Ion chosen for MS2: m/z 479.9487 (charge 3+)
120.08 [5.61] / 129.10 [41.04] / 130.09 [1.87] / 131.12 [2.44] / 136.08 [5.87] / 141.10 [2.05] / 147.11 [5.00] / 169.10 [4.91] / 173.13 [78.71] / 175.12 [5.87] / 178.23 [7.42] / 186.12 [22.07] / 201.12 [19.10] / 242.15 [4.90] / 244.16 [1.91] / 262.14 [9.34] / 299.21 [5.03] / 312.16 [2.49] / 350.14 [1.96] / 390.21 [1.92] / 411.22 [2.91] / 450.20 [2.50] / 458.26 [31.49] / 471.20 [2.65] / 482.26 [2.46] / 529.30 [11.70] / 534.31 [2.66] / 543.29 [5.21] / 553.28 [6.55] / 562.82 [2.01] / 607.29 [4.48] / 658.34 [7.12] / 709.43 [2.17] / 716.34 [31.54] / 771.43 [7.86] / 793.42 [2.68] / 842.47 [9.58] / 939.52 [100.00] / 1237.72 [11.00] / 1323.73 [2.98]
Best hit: SLLGKPALEAPVDK
Match probability: 99%
Formula: C65H112N16O20 | Precursor mass error: +0.3 ppm | Explained intensity: 79% | Backbone bonds with an ion: 11 of 13 | Residues whose order the peaks leave open: S1-L2, P11-V12
Marked peaks:
- y1-H2O, 129.10
- y1-NH3, 130.09
- int PA-CO, 141.10
- y1, 147.11
- int PA, 169.10
- a2, 173.13
- int GK, 186.12
- b2, 201.12
- y2, 262.14
- int LGK, 299.21
- int PVD, 312.16
- int PALE, 411.22
- y4, 458.26
- y5, 529.30
- y10 2+, 534.31
- y11 2+, 562.82
- y6, 658.34
- y7, 771.43
- y8, 842.47
- y9, 939.52
- y12, 1237.72

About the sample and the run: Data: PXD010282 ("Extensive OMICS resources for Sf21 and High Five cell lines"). Species in the dataset: Spodoptera frugiperda and Trichoplusia ni. Experimental condition: strain: High Five; material: cells; extract: tryptic peptides, high pH reversed-phase prefractionated; method: MaxQuant Andromeda peak list, HCD FTMS. The enzyme used for digestion was trypsin. These are deconvoluted peaks, so an ion of higher charge, the precursor included, can appear at its 1+ m/z.